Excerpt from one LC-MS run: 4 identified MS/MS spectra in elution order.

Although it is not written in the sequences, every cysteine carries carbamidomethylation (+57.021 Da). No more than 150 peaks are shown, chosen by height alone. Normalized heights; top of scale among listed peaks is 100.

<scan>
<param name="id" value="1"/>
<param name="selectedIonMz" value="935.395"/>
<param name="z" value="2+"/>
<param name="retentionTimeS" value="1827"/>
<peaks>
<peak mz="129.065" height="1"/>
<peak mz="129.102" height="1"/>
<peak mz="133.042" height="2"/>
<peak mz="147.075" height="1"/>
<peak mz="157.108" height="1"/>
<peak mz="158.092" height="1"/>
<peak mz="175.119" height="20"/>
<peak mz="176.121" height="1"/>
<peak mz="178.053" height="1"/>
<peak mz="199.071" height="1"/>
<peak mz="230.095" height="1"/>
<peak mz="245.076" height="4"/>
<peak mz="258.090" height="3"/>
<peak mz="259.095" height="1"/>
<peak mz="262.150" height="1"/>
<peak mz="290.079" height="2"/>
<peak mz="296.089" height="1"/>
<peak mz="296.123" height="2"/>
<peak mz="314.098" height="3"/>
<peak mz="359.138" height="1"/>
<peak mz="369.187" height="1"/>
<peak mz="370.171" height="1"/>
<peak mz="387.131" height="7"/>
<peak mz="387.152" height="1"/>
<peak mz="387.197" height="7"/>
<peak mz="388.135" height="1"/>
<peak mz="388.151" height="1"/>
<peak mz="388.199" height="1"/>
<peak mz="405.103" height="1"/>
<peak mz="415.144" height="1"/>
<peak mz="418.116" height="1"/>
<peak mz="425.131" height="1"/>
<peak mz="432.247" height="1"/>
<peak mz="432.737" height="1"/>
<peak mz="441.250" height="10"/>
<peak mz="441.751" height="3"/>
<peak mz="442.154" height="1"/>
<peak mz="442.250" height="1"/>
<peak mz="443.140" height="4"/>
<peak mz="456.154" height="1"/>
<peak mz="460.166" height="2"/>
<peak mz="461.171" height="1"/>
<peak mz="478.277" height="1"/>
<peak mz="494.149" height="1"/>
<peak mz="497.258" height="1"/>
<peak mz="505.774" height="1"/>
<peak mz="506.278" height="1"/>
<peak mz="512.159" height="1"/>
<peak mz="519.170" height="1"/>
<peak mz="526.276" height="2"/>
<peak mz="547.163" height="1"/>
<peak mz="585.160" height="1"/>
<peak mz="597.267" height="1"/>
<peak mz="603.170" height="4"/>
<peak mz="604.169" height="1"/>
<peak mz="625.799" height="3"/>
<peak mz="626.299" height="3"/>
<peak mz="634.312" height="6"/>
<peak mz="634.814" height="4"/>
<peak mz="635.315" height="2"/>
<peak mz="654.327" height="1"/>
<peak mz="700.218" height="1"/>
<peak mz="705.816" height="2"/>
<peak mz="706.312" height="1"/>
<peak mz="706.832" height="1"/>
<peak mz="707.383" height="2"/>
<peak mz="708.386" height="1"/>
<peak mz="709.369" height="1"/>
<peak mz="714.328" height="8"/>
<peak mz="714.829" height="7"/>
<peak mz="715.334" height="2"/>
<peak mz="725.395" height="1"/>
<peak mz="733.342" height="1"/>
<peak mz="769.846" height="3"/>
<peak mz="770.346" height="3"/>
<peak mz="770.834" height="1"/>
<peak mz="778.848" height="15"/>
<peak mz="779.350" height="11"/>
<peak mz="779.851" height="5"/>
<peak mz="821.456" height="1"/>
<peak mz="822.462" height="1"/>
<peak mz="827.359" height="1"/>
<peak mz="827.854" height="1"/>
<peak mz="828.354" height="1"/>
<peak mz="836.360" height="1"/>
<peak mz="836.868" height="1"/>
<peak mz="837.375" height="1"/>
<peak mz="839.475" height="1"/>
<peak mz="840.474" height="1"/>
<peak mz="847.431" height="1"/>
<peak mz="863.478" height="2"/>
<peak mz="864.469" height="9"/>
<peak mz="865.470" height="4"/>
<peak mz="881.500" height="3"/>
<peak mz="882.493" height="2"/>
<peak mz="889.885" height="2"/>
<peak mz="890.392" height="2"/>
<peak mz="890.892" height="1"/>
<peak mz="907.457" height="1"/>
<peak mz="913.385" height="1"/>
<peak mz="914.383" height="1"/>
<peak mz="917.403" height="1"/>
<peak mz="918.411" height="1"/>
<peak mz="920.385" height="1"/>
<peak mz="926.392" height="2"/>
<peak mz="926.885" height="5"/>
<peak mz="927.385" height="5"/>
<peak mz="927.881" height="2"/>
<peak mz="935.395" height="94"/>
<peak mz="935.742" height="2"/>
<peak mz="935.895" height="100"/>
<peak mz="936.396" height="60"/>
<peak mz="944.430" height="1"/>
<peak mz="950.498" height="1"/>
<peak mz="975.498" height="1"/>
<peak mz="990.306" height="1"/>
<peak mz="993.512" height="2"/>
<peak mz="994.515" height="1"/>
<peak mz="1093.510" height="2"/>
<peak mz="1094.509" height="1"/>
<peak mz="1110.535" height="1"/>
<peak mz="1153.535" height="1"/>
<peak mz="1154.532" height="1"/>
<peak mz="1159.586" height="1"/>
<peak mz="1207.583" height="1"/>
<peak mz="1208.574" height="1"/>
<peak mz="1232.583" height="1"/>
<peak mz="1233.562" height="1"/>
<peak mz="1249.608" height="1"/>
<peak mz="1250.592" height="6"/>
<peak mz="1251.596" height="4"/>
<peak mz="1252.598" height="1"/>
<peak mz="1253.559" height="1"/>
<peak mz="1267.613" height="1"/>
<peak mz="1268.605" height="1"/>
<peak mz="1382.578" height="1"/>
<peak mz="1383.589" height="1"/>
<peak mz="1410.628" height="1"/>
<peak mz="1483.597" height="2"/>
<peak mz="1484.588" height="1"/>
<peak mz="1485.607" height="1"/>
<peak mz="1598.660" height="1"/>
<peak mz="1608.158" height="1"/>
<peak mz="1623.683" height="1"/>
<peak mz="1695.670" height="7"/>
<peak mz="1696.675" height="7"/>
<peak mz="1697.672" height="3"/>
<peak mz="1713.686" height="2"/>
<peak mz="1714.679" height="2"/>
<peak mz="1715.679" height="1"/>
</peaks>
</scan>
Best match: (-17.03)-QSDECPCEPLQRPDR (prob. 99%)
Labelled peaks: 935.895 is precursor^2 M+1, 935.395 is precursor^2, 936.396 is precursor^2 M+2, 175.119 is y1, 778.848 is y12^2, 779.350 is y12^2 M+1, 441.250 is y7^2, 864.469 is y7-NH3, 714.328 is y11^2, 714.829 is y11^2 M+1, 1696.675 is b14 M+1, 387.131 is int. ECP, 1695.670 is b14, 387.197 is y3, 1250.592 is y10-NH3, 634.312 is y10^2, 779.851 is y12^2 M+2, 926.885 is precursor-NH3^2, 927.385 is precursor-NH3^2 M+1, 634.814 is y10^2 M+1, 443.140 is b4, 1251.596 is y10-NH3 M+1, 245.076 is int. DE, 603.170 is b5, 865.470 is y7-NH3 M+1, 441.751 is y7^2 M+1, 770.346 is y12-H2O^2 M+1, 769.846 is y12-H2O^2, 1697.672 is b14 M+2, 258.090 is int. CP, 881.500 is y7, 625.799 is y10-NH3^2, 626.299 is y10-NH3^2 M+1, 314.098 is b3, 707.383 is int. PLQRPD, 715.334 is y11^2 M+2, 993.512 is y8-NH3, 635.315 is y10^2 M+2, 705.816 is y11-NH3^2, 926.392 is precursor-H2O^2, 133.042 is immonium C(cam), 863.478 is y7-H2O, 1483.597 is b12, 526.276 is y4-NH3, 927.881 is precursor-NH3^2 M+2, 290.079 is int. EC, 176.121 is y1 M+1, 230.095 is int. CP-CO, 827.854 is y13-NH3^2, 1153.535 is y9-NH3, 1252.598 is y10-NH3 M+2, 654.327 is y5-NH3, 415.144 is a4, 836.360 is y13^2, 1484.588 is b12 M+1, 425.131 is b4-H2O, 388.135 is int. ECP M+1, 706.312 is y11-NH3^2 M+1, 370.171 is y3-NH3, 505.774 is y8^2, 158.092 is y1-NH3, 1154.532 is y9-NH3 M+1, 388.199 is y3 M+1, 1267.613 is y10, 1249.608 is y10-H2O, 828.354 is y13-NH3^2 M+1, 547.163 is int. ECPC, 405.103 is int. DEC, 369.187 is y3-H2O, 708.386 is int. PLQRPD M+1, 827.359 is y13-H2O^2, 432.247 is y7-H2O^2, 994.515 is y8-NH3 M+1, 604.169 is b5 M+1, 836.868 is y13^2 M+1, 506.278 is y8^2 M+1, 157.108 is y1-H2O, 585.160 is b5-H2O, 1410.628 is y11-NH3, 442.250 is y7^2 M+2, 199.071 is b2, 597.267 is int. PCEPL, 700.218 is b6, 432.737 is y7-NH3^2, 259.095 is int. CP M+1, 497.258 is y8-NH3^2, 296.089 is b3-H2O

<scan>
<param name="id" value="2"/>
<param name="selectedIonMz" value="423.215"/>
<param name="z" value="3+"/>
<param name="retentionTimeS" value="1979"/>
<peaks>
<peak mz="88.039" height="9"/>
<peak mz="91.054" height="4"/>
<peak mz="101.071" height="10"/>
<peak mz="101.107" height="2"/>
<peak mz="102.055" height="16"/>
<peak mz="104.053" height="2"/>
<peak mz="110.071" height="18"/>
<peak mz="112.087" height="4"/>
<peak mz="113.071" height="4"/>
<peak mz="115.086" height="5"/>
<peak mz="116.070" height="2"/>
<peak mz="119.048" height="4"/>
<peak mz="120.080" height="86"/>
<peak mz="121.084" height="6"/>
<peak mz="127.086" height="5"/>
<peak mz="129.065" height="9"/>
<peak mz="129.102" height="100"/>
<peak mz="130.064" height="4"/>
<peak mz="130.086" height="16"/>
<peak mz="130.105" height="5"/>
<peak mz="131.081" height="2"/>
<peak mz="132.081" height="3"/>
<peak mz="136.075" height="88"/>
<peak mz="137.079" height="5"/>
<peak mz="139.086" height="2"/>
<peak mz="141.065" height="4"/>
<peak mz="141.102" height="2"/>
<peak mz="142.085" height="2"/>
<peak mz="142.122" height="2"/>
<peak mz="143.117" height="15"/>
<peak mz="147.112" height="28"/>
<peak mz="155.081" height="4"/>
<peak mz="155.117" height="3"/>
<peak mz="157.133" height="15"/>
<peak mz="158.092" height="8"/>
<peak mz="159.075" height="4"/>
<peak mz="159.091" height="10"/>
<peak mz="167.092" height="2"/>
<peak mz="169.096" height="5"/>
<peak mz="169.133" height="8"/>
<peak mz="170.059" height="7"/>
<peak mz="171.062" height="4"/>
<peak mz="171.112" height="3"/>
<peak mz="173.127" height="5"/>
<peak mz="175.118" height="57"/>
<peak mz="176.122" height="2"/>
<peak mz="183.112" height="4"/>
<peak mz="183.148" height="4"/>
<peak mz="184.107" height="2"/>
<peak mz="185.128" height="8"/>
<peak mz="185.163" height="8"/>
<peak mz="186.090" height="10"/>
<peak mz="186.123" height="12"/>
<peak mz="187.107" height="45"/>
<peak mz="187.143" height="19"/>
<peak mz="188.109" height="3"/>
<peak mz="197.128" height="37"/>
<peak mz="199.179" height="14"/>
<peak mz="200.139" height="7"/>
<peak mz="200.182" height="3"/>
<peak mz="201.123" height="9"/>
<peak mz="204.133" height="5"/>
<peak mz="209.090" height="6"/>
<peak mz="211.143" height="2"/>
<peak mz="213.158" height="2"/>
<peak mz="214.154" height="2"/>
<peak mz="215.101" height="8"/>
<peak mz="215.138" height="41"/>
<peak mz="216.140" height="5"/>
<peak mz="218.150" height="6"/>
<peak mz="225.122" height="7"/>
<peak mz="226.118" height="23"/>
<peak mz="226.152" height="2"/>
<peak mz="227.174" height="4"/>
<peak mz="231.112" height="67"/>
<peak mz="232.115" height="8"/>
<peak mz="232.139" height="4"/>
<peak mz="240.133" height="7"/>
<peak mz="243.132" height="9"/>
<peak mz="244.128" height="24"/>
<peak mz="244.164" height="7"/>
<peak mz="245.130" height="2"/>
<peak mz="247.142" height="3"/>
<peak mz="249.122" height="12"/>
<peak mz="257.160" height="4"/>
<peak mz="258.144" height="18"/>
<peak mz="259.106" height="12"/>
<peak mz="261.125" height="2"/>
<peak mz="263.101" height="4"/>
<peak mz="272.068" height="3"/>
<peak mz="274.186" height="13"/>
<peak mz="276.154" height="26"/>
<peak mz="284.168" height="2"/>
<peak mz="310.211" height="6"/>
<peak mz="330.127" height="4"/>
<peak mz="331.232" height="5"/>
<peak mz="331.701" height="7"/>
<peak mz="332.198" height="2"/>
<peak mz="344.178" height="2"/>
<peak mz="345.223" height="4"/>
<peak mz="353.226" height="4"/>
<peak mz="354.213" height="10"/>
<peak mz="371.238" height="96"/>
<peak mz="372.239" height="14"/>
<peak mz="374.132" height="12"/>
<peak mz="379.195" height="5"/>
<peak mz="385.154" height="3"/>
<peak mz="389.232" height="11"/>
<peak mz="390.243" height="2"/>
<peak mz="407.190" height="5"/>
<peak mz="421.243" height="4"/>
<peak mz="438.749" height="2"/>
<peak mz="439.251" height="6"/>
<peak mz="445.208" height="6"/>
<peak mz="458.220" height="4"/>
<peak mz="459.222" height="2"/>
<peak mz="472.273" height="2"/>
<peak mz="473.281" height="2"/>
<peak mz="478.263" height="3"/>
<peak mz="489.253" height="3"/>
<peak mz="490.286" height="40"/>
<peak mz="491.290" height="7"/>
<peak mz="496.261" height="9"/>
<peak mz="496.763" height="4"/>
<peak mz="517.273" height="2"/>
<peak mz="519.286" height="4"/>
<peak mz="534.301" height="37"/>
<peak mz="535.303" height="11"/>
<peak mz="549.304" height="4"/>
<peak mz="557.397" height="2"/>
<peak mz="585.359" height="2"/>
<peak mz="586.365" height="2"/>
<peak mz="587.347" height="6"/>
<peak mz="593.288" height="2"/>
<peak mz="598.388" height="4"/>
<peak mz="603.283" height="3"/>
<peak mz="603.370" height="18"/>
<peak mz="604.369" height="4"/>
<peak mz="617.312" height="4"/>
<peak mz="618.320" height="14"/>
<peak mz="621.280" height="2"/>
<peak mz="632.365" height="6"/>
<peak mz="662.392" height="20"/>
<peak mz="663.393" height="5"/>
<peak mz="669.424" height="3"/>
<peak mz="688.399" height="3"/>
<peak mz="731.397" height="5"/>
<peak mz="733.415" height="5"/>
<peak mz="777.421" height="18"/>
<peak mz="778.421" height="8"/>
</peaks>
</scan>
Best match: EFDVDKYPVR (prob. 99%)
Labelled peaks: 371.238 is y3, 136.075 is immonium Y, 120.080 is immonium F, 175.118 is y1, 534.301 is y4, 662.392 is y5, 777.421 is y6, 102.055 is a1, 372.239 is y3 M+1, 274.186 is y2, 259.106 is b2-H2O, 186.123 is y3^2, 249.122 is a2, 374.132 is b3-H2O, 535.303 is y4 M+1, 354.213 is y3-NH3, 88.039 is immonium D, 496.261 is y8^2, 778.421 is y6 M+1, 158.092 is y1-NH3, 331.701 is y5^2, 121.084 is immonium F M+1, 407.190 is int. DKY, 137.079 is immonium Y M+1, 663.393 is y5 M+1, 112.087 is immonium R-NH3, 353.226 is y3-H2O, 257.160 is y2-NH3, 330.127 is int. DVD, 458.220 is int. DVDK, 496.763 is y8^2 M+1, 101.107 is immonium K, 459.222 is int. DVDK M+1, 438.749 is y7^2, 176.122 is y1 M+1, 517.273 is y4-NH3

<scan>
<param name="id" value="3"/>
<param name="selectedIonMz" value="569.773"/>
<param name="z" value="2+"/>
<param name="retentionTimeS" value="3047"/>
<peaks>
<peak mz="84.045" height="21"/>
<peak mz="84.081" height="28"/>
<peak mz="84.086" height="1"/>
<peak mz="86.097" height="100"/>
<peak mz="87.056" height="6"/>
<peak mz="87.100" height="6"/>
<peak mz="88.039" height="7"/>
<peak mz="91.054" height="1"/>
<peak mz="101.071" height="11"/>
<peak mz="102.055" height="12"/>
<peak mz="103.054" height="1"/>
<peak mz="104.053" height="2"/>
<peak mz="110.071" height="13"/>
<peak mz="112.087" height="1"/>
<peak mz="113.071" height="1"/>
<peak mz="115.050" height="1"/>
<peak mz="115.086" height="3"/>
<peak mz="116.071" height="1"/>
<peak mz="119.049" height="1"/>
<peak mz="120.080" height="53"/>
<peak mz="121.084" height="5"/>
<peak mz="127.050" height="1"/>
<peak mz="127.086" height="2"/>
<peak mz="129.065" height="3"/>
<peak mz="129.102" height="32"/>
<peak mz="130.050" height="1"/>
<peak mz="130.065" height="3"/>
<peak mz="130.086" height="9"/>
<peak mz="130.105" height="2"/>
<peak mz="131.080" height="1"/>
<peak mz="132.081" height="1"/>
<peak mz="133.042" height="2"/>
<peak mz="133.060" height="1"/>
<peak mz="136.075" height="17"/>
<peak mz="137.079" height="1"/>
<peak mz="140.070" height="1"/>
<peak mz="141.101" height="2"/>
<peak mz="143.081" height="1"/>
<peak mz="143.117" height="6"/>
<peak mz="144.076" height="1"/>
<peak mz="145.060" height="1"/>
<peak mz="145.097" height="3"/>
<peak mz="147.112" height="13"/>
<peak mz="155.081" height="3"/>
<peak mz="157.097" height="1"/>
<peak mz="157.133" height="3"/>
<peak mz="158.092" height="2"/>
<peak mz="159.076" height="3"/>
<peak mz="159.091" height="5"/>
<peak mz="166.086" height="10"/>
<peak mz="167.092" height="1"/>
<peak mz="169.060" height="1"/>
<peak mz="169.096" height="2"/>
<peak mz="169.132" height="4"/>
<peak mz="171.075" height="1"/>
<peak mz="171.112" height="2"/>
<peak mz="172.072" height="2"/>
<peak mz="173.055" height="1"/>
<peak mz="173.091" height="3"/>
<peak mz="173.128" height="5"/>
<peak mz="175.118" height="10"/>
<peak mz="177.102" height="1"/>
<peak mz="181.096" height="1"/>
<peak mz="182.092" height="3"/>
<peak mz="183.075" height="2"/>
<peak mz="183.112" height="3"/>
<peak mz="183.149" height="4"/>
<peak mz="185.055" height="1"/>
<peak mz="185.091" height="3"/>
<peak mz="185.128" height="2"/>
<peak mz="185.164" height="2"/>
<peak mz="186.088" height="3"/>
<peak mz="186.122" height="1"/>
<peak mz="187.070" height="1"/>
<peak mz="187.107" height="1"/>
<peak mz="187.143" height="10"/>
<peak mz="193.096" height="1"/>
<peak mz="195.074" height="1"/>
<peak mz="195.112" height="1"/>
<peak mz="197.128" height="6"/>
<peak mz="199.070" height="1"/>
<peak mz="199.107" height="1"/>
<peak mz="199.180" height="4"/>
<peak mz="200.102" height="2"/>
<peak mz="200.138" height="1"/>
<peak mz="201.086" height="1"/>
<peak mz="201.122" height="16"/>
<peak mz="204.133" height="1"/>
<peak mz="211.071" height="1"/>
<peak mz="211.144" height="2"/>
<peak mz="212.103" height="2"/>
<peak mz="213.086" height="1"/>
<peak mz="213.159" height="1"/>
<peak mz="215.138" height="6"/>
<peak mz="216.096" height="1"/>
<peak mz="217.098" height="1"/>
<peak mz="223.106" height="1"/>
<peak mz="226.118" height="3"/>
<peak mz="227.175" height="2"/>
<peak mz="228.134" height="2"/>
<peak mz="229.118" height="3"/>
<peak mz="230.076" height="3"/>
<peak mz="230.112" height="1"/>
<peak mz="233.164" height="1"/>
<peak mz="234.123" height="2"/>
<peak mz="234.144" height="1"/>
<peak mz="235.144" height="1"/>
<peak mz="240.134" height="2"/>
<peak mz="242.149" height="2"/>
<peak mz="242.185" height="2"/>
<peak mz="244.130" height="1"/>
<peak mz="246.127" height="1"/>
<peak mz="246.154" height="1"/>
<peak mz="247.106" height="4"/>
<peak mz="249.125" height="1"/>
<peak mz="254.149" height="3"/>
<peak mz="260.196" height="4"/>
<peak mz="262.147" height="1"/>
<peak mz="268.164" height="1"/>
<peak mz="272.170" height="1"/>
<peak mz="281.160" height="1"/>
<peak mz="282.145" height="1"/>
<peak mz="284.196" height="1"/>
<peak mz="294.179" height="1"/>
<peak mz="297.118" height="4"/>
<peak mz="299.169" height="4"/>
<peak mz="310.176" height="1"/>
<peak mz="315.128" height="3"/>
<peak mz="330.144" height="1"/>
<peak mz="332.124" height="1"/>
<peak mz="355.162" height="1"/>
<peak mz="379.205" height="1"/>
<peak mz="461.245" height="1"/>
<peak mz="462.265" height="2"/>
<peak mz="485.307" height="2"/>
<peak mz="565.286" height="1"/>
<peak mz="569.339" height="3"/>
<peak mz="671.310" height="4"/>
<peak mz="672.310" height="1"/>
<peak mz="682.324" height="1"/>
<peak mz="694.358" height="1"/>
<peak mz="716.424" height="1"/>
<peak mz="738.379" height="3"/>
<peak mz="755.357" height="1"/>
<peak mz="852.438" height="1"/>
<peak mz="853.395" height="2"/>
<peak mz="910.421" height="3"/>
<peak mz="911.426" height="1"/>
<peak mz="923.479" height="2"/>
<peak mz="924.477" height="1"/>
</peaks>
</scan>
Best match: DLGDFESISR (prob. 95%)
Labelled peaks: 86.097 is immonium L/I, 120.080 is immonium F, 84.045 is immonium E-H2O, 201.122 is a2, 102.055 is immonium E, 175.118 is y1, 88.039 is a1, 87.100 is immonium L/I M+1, 121.084 is immonium F M+1, 910.421 is y8, 229.118 is b2, 738.379 is y6, 158.092 is y1-NH3, 462.265 is y4, 853.395 is y7, 112.087 is immonium R-NH3, 262.147 is y2, 911.426 is y8 M+1

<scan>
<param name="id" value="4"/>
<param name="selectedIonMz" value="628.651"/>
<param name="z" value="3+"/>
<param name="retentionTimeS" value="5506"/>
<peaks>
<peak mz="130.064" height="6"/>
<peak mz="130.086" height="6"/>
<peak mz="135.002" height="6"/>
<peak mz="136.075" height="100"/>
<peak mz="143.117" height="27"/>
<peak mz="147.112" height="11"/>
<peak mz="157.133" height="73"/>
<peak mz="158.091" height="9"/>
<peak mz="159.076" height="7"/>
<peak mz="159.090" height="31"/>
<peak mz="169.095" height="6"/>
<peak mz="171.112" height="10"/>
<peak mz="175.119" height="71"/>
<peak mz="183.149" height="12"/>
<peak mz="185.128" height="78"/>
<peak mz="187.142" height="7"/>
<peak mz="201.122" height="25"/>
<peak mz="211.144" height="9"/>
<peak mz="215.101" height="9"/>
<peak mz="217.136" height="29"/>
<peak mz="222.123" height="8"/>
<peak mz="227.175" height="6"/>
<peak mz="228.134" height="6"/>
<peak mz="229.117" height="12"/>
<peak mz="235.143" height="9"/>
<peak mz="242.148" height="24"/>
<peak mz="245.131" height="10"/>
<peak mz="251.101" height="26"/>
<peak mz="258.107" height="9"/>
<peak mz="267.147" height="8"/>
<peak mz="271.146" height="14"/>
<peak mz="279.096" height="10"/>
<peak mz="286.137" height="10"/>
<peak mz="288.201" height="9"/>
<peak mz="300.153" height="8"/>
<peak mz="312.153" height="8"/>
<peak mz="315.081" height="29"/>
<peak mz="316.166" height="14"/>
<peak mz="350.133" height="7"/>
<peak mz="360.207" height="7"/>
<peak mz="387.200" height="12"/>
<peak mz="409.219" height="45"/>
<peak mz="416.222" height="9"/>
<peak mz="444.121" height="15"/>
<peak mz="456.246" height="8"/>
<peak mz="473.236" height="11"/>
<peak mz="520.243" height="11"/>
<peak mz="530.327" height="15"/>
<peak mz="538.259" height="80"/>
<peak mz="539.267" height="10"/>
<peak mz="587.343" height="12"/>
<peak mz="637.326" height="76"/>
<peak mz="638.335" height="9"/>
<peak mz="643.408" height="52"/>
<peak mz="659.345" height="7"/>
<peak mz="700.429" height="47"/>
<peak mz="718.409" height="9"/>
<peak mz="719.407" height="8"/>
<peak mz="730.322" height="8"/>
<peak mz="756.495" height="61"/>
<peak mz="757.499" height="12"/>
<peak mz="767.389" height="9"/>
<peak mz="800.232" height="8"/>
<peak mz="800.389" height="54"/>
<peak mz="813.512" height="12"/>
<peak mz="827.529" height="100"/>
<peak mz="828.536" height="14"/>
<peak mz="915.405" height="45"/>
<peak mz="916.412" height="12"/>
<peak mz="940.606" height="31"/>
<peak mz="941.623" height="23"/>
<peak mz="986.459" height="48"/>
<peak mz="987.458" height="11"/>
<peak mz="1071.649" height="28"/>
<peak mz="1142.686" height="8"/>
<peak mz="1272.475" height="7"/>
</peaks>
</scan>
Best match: ALGIDVESIADYVESFR (prob. 99%)
Labelled peaks: 136.075 is immonium Y, 538.259 is y4, 185.128 is b2, 637.326 is y5, 157.133 is a2, 175.119 is y1, 800.389 is y6, 986.459 is y8, 409.219 is y3, 143.117 is int. LG-CO, 251.101 is int. DY-CO, 201.122 is int. SI, 242.148 is b3, 229.117 is int. ID, 987.458 is y8 M+1, 520.243 is y4-H2O, 171.112 is int. LG, 286.137 is int. GID, 279.096 is int. DY, 539.267 is y4 M+1, 767.389 is b8-H2O, 638.335 is y5 M+1, 158.091 is y1-NH3, 215.101 is int. DV, 300.153 is int. IAD, 350.133 is int. ADY
Apparently also in the isolation window: LAMLAILELLR [z=2] - 288.201 is y2, 316.166 is b3, 530.327 is y4, 643.408 is y5, 756.495 is y6, 827.529 is y7, 1071.649 is y9, 1142.686 is y10

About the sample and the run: The origin of the sample is Phaeodactylum tricornutum. Sample details: material: cells. Digestion was done with trypsin. The peptides were measured on Q Exactive Plus.